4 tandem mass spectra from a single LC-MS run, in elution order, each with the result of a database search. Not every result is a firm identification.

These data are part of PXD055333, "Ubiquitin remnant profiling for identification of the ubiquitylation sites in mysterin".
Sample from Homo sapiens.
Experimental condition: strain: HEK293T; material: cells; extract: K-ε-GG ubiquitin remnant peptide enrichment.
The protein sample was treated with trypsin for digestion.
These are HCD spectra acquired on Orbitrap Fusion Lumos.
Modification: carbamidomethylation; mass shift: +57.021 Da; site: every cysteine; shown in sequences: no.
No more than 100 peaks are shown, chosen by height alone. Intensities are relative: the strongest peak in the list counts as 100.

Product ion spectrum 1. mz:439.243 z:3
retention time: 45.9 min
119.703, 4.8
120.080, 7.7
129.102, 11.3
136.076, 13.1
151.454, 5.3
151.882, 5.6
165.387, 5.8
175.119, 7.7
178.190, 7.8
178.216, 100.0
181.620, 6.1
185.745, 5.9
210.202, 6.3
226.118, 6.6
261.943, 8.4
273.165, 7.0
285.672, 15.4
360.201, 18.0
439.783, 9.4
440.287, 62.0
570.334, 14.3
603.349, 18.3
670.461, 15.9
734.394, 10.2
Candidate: no peptide assigned
Neutral mass: 1314.707 Da

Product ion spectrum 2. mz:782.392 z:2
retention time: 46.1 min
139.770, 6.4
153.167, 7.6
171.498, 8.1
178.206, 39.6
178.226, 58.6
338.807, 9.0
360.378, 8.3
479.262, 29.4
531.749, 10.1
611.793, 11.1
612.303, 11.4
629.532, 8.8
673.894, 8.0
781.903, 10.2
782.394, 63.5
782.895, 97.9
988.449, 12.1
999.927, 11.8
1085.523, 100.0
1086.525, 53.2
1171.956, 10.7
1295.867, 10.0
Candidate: unidentified
Neutral mass: 1562.769 Da

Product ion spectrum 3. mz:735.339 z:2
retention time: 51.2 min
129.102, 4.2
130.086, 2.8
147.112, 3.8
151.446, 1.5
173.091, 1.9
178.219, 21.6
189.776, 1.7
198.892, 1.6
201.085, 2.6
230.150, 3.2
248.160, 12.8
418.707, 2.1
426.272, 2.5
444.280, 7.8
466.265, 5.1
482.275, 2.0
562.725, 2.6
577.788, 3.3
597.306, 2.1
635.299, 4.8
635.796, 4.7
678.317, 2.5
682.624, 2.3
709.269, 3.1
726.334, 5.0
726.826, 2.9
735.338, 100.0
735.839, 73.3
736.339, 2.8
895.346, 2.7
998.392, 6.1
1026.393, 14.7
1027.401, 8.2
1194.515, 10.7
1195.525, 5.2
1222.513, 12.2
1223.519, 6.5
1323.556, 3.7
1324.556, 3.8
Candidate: no confident match
Neutral mass: 1468.663 Da

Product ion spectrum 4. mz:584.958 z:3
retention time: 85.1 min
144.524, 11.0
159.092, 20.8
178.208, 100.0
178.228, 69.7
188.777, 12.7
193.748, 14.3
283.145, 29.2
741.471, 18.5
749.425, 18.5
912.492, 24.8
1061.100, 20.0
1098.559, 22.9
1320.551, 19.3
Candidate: YFGGMVWYFVNNKK [60%]; or anything else [40%]
Neutral mass: 1751.852 Da
Peak annotations: [(283.145, "a(2)"), (912.492, "y(7)"), (1098.559, "y(8)"), (159.092, "imm W"), (749.425, "y(6)")]